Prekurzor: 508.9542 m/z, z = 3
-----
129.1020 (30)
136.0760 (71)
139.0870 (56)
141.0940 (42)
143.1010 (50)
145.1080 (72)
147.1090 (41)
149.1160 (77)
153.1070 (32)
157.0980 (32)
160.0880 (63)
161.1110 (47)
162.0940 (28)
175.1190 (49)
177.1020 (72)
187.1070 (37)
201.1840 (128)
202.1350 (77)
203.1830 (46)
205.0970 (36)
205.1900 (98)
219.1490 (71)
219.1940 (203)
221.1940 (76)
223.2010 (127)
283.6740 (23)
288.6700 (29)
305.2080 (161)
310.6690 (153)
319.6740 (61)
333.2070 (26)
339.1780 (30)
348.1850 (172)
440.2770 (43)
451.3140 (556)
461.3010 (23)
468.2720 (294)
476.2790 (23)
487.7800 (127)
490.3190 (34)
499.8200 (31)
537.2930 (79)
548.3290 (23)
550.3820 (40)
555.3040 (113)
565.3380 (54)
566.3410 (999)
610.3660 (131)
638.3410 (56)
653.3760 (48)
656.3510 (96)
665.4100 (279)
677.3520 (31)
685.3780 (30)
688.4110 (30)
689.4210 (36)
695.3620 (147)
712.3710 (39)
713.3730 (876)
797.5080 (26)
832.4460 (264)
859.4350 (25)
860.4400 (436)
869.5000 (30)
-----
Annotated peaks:
m/z 451.3140: y1 +K[+304.2054]
m/z 566.3410: y2 +D
m/z 283.6740: y2(2+)
m/z 665.4100: y3 +V
m/z 333.2070: y3(2+)
m/z 869.5000: y5 +GF
m/z 468.2720: b1 +[+304.2054]-Y
m/z 555.3040: b2 +S
m/z 656.3510: b3 +T
m/z 713.3730: b4 +G
m/z 860.4400: b5 +F
m/z 548.3290: y2-H2O
m/z 537.2930: b2-H2O
m/z 638.3410: b3-H2O
m/z 695.3620: b4-H2O
m/z 440.2770: a1
m/z 685.3780: a4
m/z 832.4460: a5
m/z 177.1020: GF-CO internal
m/z 205.0970: GF internal
m/z 136.0760: Y immonium
m/z 305.2080: whole tag
Candidates, best first:
1. [+304.2054]-YSTGFVDK[+304.2054] (99%)
Molecular formula: C56[13C]14H109N15[15N]2O20
Calculated monoisotopic mass: 1523.8445 Da
Precursor error: -2.5 ppm
Backbone bonds with an ion: 7 of 7
Source protein: Nitrate reductase (Q5EZ46)
Position in protein: 838-845
Measured neutral mass: 1523.841 Da

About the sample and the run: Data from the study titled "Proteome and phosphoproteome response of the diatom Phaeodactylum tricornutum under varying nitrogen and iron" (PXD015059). Biological source: Phaeodactylum tricornutum. The sample: material: cells. The proteins underwent trypsin digestion. The experiment used LTQ Orbitrap Velos as its mass spectrometer.